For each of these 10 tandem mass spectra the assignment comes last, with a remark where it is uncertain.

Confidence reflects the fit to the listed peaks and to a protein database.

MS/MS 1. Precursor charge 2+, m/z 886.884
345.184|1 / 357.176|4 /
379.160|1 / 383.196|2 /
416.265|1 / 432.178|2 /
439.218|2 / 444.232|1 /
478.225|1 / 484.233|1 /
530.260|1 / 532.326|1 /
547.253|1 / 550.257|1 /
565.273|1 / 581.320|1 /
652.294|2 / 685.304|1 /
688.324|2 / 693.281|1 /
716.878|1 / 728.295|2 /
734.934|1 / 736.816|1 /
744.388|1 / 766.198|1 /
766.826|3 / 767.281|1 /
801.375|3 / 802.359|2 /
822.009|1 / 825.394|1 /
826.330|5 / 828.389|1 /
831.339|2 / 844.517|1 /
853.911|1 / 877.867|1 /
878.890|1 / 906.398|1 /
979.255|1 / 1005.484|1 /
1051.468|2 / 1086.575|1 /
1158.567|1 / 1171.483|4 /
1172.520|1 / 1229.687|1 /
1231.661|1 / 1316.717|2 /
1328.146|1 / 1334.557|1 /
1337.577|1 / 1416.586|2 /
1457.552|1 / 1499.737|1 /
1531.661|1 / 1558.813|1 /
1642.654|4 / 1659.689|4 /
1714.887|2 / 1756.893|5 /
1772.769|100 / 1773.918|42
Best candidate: LQDFSDQLSDYYEK with a sodium ion in place of a proton (+21.982 Da) (unlocalised) (prob. 40%)
Peaks accounted for:
345.184|1 "unassigned" / 357.176|4 "b3" /
379.160|1 "unassigned" / 383.196|2 "unassigned" /
416.265|1 "unassigned" / 432.178|2 "unassigned" /
439.218|2 "y3" / 444.232|1 "unassigned" /
478.225|1 "unassigned" / 484.233|1 "unassigned" /
530.260|1 "unassigned" / 532.326|1 "unassigned" /
547.253|1 "unassigned" / 550.257|1 "unassigned" /
565.273|1 "unassigned" / 581.320|1 "unassigned" /
652.294|2 "unassigned" / 685.304|1 "unassigned" /
688.324|2 "unassigned" / 693.281|1 "unassigned" /
716.878|1 "unassigned" / 728.295|2 "unassigned" /
734.934|1 "unassigned" / 736.816|1 "unassigned" /
744.388|1 "unassigned" / 766.198|1 "unassigned" /
766.826|3 "unassigned" / 767.281|1 "unassigned" /
801.375|3 "unassigned" / 802.359|2 "unassigned" /
822.009|1 "unassigned" / 825.394|1 "unassigned" /
826.330|5 "y6" / 828.389|1 "unassigned" /
831.339|2 "unassigned" / 844.517|1 "unassigned" /
853.911|1 "unassigned" / 877.867|1 "precursor-H2O++" /
878.890|1 "unassigned" / 906.398|1 "unassigned" /
979.255|1 "unassigned" / 1005.484|1 "unassigned" /
1051.468|2 "unassigned" / 1086.575|1 "unassigned" /
1158.567|1 "unassigned" / 1171.483|4 "b10" /
1172.520|1 "unassigned" / 1229.687|1 "unassigned" /
1231.661|1 "unassigned" / 1316.717|2 "unassigned" /
1328.146|1 "unassigned" / 1334.557|1 "b11" /
1337.577|1 "unassigned" / 1416.586|2 "y11" /
1457.552|1 "unassigned" / 1499.737|1 "unassigned" /
1531.661|1 "unassigned" / 1558.813|1 "unassigned" /
1642.654|4 "y13-NH3" / 1659.689|4 "y13" /
1714.887|2 "unassigned" / 1756.893|5 "unassigned" /
1772.769|100 "precursor" / 1773.918|42 "unassigned"

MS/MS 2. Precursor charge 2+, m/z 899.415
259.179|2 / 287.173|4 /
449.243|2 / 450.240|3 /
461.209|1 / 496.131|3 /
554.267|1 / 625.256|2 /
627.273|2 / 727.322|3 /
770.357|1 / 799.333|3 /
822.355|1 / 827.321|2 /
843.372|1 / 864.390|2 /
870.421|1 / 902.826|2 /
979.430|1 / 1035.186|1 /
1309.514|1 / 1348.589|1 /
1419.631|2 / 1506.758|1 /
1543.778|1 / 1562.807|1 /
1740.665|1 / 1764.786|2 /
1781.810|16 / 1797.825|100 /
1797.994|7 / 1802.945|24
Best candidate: [+26.0157]-IFYNQQNHYDGSTGK (prob. 40%)
Peaks accounted for:
259.179|2 "a2" / 287.173|4 "b2" /
449.243|2 "y5" / 450.240|3 "b3" /
461.209|1 "unassigned" / 496.131|3 "unassigned" /
554.267|1 "unassigned" / 625.256|2 "unassigned" /
627.273|2 "unassigned" / 727.322|3 "y7" /
770.357|1 "unassigned" / 799.333|3 "unassigned" /
822.355|1 "unassigned" / 827.321|2 "unassigned" /
843.372|1 "unassigned" / 864.390|2 "y8" /
870.421|1 "unassigned" / 902.826|2 "unassigned" /
979.430|1 "unassigned" / 1035.186|1 "unassigned" /
1309.514|1 "unassigned" / 1348.589|1 "y12" /
1419.631|2 "unassigned" / 1506.758|1 "unassigned" /
1543.778|1 "unassigned" / 1562.807|1 "unassigned" /
1740.665|1 "unassigned" / 1764.786|2 "unassigned" /
1781.810|16 "unassigned" / 1797.825|100 "precursor" /
1797.994|7 "unassigned" / 1802.945|24 "unassigned"

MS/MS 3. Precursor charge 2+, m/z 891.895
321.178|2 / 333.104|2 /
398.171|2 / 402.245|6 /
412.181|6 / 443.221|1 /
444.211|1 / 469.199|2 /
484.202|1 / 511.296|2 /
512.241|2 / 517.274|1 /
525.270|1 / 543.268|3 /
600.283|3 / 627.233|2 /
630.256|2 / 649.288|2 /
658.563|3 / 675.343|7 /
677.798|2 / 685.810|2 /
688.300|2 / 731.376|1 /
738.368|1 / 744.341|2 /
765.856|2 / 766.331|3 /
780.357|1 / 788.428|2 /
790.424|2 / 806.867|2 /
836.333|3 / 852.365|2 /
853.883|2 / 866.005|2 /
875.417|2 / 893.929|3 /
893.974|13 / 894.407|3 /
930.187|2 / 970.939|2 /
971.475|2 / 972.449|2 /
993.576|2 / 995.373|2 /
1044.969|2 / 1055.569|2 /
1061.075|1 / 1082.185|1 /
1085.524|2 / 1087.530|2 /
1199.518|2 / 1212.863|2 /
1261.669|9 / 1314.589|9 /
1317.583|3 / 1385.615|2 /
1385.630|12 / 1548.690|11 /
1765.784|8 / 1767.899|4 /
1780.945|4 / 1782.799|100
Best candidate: SFYAN[+0.9840]NHC[+57.0215]IGTDLNR (prob. 90%); SFYANN[+0.9840]HC[+57.0215]IGTDLNR (prob. 10%)
Peaks accounted for (best match):
321.178|2 "unassigned" / 333.104|2 "unassigned" /
398.171|2 "b3" / 402.245|6 "y3" /
412.181|6 "unassigned" / 443.221|1 "unassigned" /
444.211|1 "unassigned" / 469.199|2 "unassigned" /
484.202|1 "unassigned" / 511.296|2 "unassigned" /
512.241|2 "unassigned" / 517.274|1 "y4" /
525.270|1 "unassigned" / 543.268|3 "y9++" /
600.283|3 "y10++" / 627.233|2 "unassigned" /
630.256|2 "unassigned" / 649.288|2 "y11-NH3++" /
658.563|3 "unassigned" / 675.343|7 "y6" /
677.798|2 "unassigned" / 685.810|2 "unassigned" /
688.300|2 "unassigned" / 731.376|1 "unassigned" /
738.368|1 "unassigned" / 744.341|2 "unassigned" /
765.856|2 "unassigned" / 766.331|3 "y13-NH3++" /
780.357|1 "unassigned" / 788.428|2 "y7" /
790.424|2 "unassigned" / 806.867|2 "unassigned" /
836.333|3 "unassigned" / 852.365|2 "unassigned" /
853.883|2 "unassigned" / 866.005|2 "unassigned" /
875.417|2 "unassigned" / 893.929|3 "unassigned" /
893.974|13 "unassigned" / 894.407|3 "unassigned" /
930.187|2 "unassigned" / 970.939|2 "unassigned" /
971.475|2 "unassigned" / 972.449|2 "unassigned" /
993.576|2 "unassigned" / 995.373|2 "b8" /
1044.969|2 "unassigned" / 1055.569|2 "unassigned" /
1061.075|1 "unassigned" / 1082.185|1 "unassigned" /
1085.524|2 "y9" / 1087.530|2 "unassigned" /
1199.518|2 "unassigned" / 1212.863|2 "unassigned" /
1261.669|9 "unassigned" / 1314.589|9 "y11" /
1317.583|3 "unassigned" / 1385.615|2 "y12" /
1385.630|12 "unassigned" / 1548.690|11 "y13" /
1765.784|8 "unassigned" / 1767.899|4 "unassigned" /
1780.945|4 "unassigned" / 1782.799|100 "precursor"

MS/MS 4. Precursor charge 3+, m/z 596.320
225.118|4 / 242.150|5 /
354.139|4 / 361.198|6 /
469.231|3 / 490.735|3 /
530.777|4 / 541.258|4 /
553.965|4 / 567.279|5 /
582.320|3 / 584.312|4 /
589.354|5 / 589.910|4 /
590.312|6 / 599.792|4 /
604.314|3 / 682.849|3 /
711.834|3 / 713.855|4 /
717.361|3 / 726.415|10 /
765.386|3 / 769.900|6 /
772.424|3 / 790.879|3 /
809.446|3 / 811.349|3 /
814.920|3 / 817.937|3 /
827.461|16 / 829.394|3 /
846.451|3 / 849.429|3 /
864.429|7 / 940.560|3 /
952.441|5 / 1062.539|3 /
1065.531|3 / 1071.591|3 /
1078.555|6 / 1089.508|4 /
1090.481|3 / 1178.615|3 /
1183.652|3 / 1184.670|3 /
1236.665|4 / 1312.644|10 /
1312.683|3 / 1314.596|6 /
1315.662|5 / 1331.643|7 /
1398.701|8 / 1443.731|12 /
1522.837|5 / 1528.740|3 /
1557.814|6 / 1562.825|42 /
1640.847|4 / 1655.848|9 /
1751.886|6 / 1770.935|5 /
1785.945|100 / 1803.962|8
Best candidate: unassigned

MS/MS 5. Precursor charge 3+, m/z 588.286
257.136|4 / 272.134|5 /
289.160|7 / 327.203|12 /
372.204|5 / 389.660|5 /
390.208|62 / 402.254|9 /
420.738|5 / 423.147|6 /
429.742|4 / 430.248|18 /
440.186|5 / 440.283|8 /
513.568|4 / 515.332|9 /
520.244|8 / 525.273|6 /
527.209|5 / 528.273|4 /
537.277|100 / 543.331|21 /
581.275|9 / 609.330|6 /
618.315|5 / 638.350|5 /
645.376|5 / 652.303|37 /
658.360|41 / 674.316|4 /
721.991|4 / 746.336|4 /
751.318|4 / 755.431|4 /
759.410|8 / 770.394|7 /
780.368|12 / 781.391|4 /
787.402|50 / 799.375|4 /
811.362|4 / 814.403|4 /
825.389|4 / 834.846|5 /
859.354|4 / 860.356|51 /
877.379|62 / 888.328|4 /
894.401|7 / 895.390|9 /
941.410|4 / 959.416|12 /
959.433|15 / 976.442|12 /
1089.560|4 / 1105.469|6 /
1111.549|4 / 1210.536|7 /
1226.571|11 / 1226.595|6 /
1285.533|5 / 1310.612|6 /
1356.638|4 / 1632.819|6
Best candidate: MKGLIDEVN[-17.0265]QDFTNR (prob. 75%)
Peaks accounted for:
257.136|4 "unassigned" / 272.134|5 "y2-NH3" /
289.160|7 "y2" / 327.203|12 "unassigned" /
372.204|5 "y3-H2O" / 389.660|5 "unassigned" /
390.208|62 "y3" / 402.254|9 "a4" /
420.738|5 "unassigned" / 423.147|6 "unassigned" /
429.742|4 "unassigned" / 430.248|18 "b4" /
440.186|5 "unassigned" / 440.283|8 "unassigned" /
513.568|4 "unassigned" / 515.332|9 "unassigned" /
520.244|8 "y4-NH3" / 525.273|6 "unassigned" /
527.209|5 "unassigned" / 528.273|4 "unassigned" /
537.277|100 "y4" / 543.331|21 "b5" /
581.275|9 "unassigned" / 609.330|6 "unassigned" /
618.315|5 "unassigned" / 638.350|5 "unassigned" /
645.376|5 "unassigned" / 652.303|37 "y5" /
658.360|41 "b6" / 674.316|4 "unassigned" /
721.991|4 "unassigned" / 746.336|4 "unassigned" /
751.318|4 "unassigned" / 755.431|4 "unassigned" /
759.410|8 "a7" / 770.394|7 "unassigned" /
780.368|12 "y6" / 781.391|4 "unassigned" /
787.402|50 "b7" / 799.375|4 "unassigned" /
811.362|4 "unassigned" / 814.403|4 "unassigned" /
825.389|4 "unassigned" / 834.846|5 "unassigned" /
859.354|4 "unassigned" / 860.356|51 "y7-NH3" /
877.379|62 "y7" / 888.328|4 "unassigned" /
894.401|7 "unassigned" / 895.390|9 "unassigned" /
941.410|4 "unassigned" / 959.416|12 "y8-NH3" /
959.433|15 "unassigned" / 976.442|12 "y8" /
1089.560|4 "unassigned" / 1105.469|6 "unassigned" /
1111.549|4 "b10" / 1210.536|7 "unassigned" /
1226.571|11 "b11" / 1226.595|6 "unassigned" /
1285.533|5 "unassigned" / 1310.612|6 "unassigned" /
1356.638|4 "unassigned" / 1632.819|6 "unassigned"

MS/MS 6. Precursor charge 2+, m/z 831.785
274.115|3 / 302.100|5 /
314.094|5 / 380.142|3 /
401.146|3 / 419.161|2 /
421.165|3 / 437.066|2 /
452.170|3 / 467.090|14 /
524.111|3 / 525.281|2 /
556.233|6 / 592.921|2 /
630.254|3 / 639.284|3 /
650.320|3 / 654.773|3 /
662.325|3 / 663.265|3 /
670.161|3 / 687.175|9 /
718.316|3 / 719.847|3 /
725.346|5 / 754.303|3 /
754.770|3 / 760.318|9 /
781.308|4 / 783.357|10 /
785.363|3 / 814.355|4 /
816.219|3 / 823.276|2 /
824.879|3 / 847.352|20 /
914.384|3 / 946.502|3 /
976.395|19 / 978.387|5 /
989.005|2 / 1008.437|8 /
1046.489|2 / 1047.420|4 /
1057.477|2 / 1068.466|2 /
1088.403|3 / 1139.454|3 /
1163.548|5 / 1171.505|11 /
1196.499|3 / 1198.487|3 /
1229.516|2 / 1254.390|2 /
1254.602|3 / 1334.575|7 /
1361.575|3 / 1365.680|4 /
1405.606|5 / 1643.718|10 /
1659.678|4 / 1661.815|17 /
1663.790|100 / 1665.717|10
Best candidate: C[+119.0041]DEGYESGFM[+15.9949]MMK (prob. 35%); C[+119.0041]DEGYESGFMM[+15.9949]MK (prob. 25%); C[+119.0041]DEGYESGFMMM[+15.9949]K (prob. 25%)
Peaks accounted for (best match):
274.115|3 "unassigned" / 302.100|5 "int DEG" /
314.094|5 "unassigned" / 380.142|3 "unassigned" /
401.146|3 "unassigned" / 419.161|2 "unassigned" /
421.165|3 "unassigned" / 437.066|2 "unassigned" /
452.170|3 "unassigned" / 467.090|14 "b3" /
524.111|3 "b4" / 525.281|2 "unassigned" /
556.233|6 "y4" / 592.921|2 "unassigned" /
630.254|3 "unassigned" / 639.284|3 "unassigned" /
650.320|3 "unassigned" / 654.773|3 "unassigned" /
662.325|3 "unassigned" / 663.265|3 "y11++" /
670.161|3 "unassigned" / 687.175|9 "b5" /
718.316|3 "unassigned" / 719.847|3 "unassigned" /
725.346|5 "unassigned" / 754.303|3 "unassigned" /
754.770|3 "unassigned" / 760.318|9 "y6" /
781.308|4 "unassigned" / 783.357|10 "y7-CH4SO" /
785.363|3 "unassigned" / 814.355|4 "unassigned" /
816.219|3 "b6" / 823.276|2 "precursor-NH3++" /
824.879|3 "unassigned" / 847.352|20 "y7" /
914.384|3 "unassigned" / 946.502|3 "unassigned" /
976.395|19 "y8" / 978.387|5 "unassigned" /
989.005|2 "unassigned" / 1008.437|8 "unassigned" /
1046.489|2 "unassigned" / 1047.420|4 "unassigned" /
1057.477|2 "unassigned" / 1068.466|2 "unassigned" /
1088.403|3 "unassigned" / 1139.454|3 "y9" /
1163.548|5 "unassigned" / 1171.505|11 "unassigned" /
1196.499|3 "unassigned" / 1198.487|3 "unassigned" /
1229.516|2 "unassigned" / 1254.390|2 "b10" /
1254.602|3 "unassigned" / 1334.575|7 "unassigned" /
1361.575|3 "unassigned" / 1365.680|4 "unassigned" /
1405.606|5 "unassigned" / 1643.718|10 "unassigned" /
1659.678|4 "unassigned" / 1661.815|17 "unassigned" /
1663.790|100 "unassigned" / 1665.717|10 "unassigned"

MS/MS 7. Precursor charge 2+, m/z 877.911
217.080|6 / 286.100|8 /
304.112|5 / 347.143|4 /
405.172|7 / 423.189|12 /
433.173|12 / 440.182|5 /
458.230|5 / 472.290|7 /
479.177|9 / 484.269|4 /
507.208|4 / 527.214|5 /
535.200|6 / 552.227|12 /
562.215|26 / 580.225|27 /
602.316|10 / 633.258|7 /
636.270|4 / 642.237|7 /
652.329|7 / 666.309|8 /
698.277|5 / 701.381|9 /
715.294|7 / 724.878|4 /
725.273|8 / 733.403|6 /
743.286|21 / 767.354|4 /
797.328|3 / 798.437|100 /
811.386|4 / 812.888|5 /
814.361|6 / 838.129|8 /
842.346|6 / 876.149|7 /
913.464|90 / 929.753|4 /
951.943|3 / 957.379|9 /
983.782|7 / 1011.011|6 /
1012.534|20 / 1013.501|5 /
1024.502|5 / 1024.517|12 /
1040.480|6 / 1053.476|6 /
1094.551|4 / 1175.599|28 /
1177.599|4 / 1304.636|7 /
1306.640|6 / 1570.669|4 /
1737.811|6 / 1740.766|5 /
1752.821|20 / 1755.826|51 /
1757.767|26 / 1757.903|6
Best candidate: TDSFEYVDPVD[-18.0106]GTVTK (prob. 30%); TDSFEYVDPVDGT[-18.0106]VTK (prob. 30%); TDSFEYVDPVDGTVT[-18.0106]K (prob. 30%)
Peaks accounted for (best match):
217.080|6 "b2" / 286.100|8 "b3-H2O" /
304.112|5 "b3" / 347.143|4 "unassigned" /
405.172|7 "unassigned" / 423.189|12 "unassigned" /
433.173|12 "b4-H2O" / 440.182|5 "int FEY" /
458.230|5 "unassigned" / 472.290|7 "unassigned" /
479.177|9 "int DSFE" / 484.269|4 "unassigned" /
507.208|4 "int EYVD" / 527.214|5 "int SFEY" /
535.200|6 "unassigned" / 552.227|12 "a5" /
562.215|26 "b5-H2O" / 580.225|27 "b5" /
602.316|10 "y6" / 633.258|7 "unassigned" /
636.270|4 "unassigned" / 642.237|7 "unassigned" /
652.329|7 "unassigned" / 666.309|8 "unassigned" /
698.277|5 "unassigned" / 701.381|9 "y7" /
715.294|7 "a6" / 724.878|4 "unassigned" /
725.273|8 "b6-H2O" / 733.403|6 "unassigned" /
743.286|21 "b6" / 767.354|4 "unassigned" /
797.328|3 "unassigned" / 798.437|100 "y8" /
811.386|4 "unassigned" / 812.888|5 "unassigned" /
814.361|6 "a7" / 838.129|8 "unassigned" /
842.346|6 "b7" / 876.149|7 "unassigned" /
913.464|90 "y9" / 929.753|4 "unassigned" /
951.943|3 "unassigned" / 957.379|9 "b8" /
983.782|7 "unassigned" / 1011.011|6 "unassigned" /
1012.534|20 "y10" / 1013.501|5 "unassigned" /
1024.502|5 "unassigned" / 1024.517|12 "unassigned" /
1040.480|6 "unassigned" / 1053.476|6 "unassigned" /
1094.551|4 "unassigned" / 1175.599|28 "y11" /
1177.599|4 "unassigned" / 1304.636|7 "y12" /
1306.640|6 "unassigned" / 1570.669|4 "unassigned" /
1737.811|6 "unassigned" / 1740.766|5 "unassigned" /
1752.821|20 "unassigned" / 1755.826|51 "unassigned" /
1757.767|26 "unassigned" / 1757.903|6 "unassigned"

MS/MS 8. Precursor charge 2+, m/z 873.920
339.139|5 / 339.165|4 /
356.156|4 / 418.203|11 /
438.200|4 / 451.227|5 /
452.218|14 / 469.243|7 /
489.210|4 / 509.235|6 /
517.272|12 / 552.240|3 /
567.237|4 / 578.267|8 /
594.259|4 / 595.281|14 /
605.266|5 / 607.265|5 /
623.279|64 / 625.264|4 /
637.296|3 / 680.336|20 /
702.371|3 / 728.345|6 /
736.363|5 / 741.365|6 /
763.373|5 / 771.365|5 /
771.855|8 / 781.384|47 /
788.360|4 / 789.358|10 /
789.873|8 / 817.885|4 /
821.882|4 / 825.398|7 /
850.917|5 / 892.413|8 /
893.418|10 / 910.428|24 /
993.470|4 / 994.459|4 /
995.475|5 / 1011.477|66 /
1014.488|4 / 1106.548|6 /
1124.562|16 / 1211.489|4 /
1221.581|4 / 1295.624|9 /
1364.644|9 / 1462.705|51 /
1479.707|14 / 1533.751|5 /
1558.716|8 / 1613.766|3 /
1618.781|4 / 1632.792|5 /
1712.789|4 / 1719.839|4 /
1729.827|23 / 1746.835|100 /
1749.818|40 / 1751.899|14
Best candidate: VAN[-17.0265]PSGNLTETYVQDR (prob. 70%)
Peaks accounted for:
339.139|5 "unassigned" / 339.165|4 "unassigned" /
356.156|4 "int PSGN" / 418.203|11 "y3" /
438.200|4 "unassigned" / 451.227|5 "unassigned" /
452.218|14 "b5" / 469.243|7 "int PSGNL" /
489.210|4 "unassigned" / 509.235|6 "b6" /
517.272|12 "y4" / 552.240|3 "unassigned" /
567.237|4 "unassigned" / 578.267|8 "unassigned" /
594.259|4 "unassigned" / 595.281|14 "a7" /
605.266|5 "b7-H2O" / 607.265|5 "unassigned" /
623.279|64 "b7" / 625.264|4 "unassigned" /
637.296|3 "unassigned" / 680.336|20 "y5" /
702.371|3 "unassigned" / 728.345|6 "unassigned" /
736.363|5 "b8" / 741.365|6 "unassigned" /
763.373|5 "y6-H2O" / 771.365|5 "unassigned" /
771.855|8 "unassigned" / 781.384|47 "y6" /
788.360|4 "unassigned" / 789.358|10 "unassigned" /
789.873|8 "unassigned" / 817.885|4 "unassigned" /
821.882|4 "unassigned" / 825.398|7 "unassigned" /
850.917|5 "unassigned" / 892.413|8 "y7-H2O" /
893.418|10 "unassigned" / 910.428|24 "y7" /
993.470|4 "y8-H2O" / 994.459|4 "unassigned" /
995.475|5 "unassigned" / 1011.477|66 "y8" /
1014.488|4 "unassigned" / 1106.548|6 "y9-H2O" /
1124.562|16 "y9" / 1211.489|4 "unassigned" /
1221.581|4 "y10-NH3" / 1295.624|9 "y11" /
1364.644|9 "y12-H2O" / 1462.705|51 "unassigned" /
1479.707|14 "y13" / 1533.751|5 "unassigned" /
1558.716|8 "y14-H2O" / 1613.766|3 "unassigned" /
1618.781|4 "unassigned" / 1632.792|5 "unassigned" /
1712.789|4 "unassigned" / 1719.839|4 "unassigned" /
1729.827|23 "unassigned" / 1746.835|100 "precursor" /
1749.818|40 "unassigned" / 1751.899|14 "unassigned"

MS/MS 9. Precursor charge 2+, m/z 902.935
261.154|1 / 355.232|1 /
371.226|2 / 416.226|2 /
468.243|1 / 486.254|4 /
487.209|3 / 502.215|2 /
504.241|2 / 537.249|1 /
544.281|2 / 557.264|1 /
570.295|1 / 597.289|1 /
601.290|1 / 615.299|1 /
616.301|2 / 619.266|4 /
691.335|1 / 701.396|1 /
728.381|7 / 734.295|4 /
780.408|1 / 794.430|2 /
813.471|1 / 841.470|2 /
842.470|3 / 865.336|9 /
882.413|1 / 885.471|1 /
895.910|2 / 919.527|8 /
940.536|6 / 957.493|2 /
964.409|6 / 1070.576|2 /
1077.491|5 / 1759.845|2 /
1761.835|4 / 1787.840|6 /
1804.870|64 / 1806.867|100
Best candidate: KLEDEILVMDDQN[+0.9840]NK (prob. 55%); KLEDEILVMDDQ[+0.9840]NNK (prob. 20%); KLEDEILVMDDQNN[+0.9840]K (prob. 20%)
Peaks accounted for (best match):
261.154|1 "y2" / 355.232|1 "unassigned" /
371.226|2 "b3" / 416.226|2 "unassigned" /
468.243|1 "b4-H2O" / 486.254|4 "b4" /
487.209|3 "y4-NH3" / 502.215|2 "unassigned" /
504.241|2 "y4" / 537.249|1 "unassigned" /
544.281|2 "unassigned" / 557.264|1 "unassigned" /
570.295|1 "unassigned" / 597.289|1 "b5-H2O" /
601.290|1 "unassigned" / 615.299|1 "b5" /
616.301|2 "unassigned" / 619.266|4 "y5" /
691.335|1 "unassigned" / 701.396|1 "unassigned" /
728.381|7 "b6" / 734.295|4 "y6" /
780.408|1 "unassigned" / 794.430|2 "unassigned" /
813.471|1 "a7" / 841.470|2 "b7" /
842.470|3 "unassigned" / 865.336|9 "y7" /
882.413|1 "unassigned" / 885.471|1 "unassigned" /
895.910|2 "unassigned" / 919.527|8 "unassigned" /
940.536|6 "b8" / 957.493|2 "unassigned" /
964.409|6 "y8" / 1070.576|2 "unassigned" /
1077.491|5 "y9" / 1759.845|2 "unassigned" /
1761.835|4 "unassigned" / 1787.840|6 "unassigned" /
1804.870|64 "precursor" / 1806.867|100 "unassigned"

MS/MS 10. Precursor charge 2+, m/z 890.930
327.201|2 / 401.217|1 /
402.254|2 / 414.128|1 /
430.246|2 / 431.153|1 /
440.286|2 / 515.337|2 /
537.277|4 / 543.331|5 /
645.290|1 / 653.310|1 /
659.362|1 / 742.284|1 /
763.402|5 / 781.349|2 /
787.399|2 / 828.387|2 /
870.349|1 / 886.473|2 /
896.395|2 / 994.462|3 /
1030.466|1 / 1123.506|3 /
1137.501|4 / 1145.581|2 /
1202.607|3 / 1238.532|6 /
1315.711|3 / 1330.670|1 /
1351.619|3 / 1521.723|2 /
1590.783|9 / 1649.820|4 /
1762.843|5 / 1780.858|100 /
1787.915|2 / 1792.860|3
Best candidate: MKGLIDEVNQ[+0.9840]DFTNR (prob. 85%); MKGLIDEVNQDFTN[+0.9840]R (prob. 5%)
Peaks accounted for (best match):
327.201|2 "unassigned" / 401.217|1 "unassigned" /
402.254|2 "a4" / 414.128|1 "unassigned" /
430.246|2 "b4" / 431.153|1 "unassigned" /
440.286|2 "unassigned" / 515.337|2 "a5" /
537.277|4 "y4" / 543.331|5 "b5" /
645.290|1 "unassigned" / 653.310|1 "unassigned" /
659.362|1 "unassigned" / 742.284|1 "unassigned" /
763.402|5 "unassigned" / 781.349|2 "y6" /
787.399|2 "b7" / 828.387|2 "unassigned" /
870.349|1 "unassigned" / 886.473|2 "b8" /
896.395|2 "unassigned" / 994.462|3 "y8" /
1030.466|1 "unassigned" / 1123.506|3 "y9" /
1137.501|4 "unassigned" / 1145.581|2 "unassigned" /
1202.607|3 "unassigned" / 1238.532|6 "y10" /
1315.711|3 "unassigned" / 1330.670|1 "unassigned" /
1351.619|3 "y11" / 1521.723|2 "y13" /
1590.783|9 "unassigned" / 1649.820|4 "y14" /
1762.843|5 "unassigned" / 1780.858|100 "precursor" /
1787.915|2 "unassigned" / 1792.860|3 "unassigned"

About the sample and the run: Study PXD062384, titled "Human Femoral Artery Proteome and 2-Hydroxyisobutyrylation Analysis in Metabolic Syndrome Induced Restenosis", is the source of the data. The sample was sourced from Homo sapiens. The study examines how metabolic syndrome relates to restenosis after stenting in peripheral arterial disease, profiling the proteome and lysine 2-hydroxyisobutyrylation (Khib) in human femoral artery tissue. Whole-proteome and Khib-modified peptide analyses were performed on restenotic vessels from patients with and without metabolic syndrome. Tissue ground in liquid nitrogen, lysed in Triton X-100 buffer with protease inhibitors, acetone precipitated, trypsin digested, reduced and alkylated, desalted on Strata X SPE; Khib peptide enrichment for the modification analysis; timsTOF Pro LC-MS/MS. The enzyme used for digestion was trypsin. Spectra were acquired on timsTOF Pro. Processing: isotope clusters collapsed and converted to charge 1; other peaks left as measured.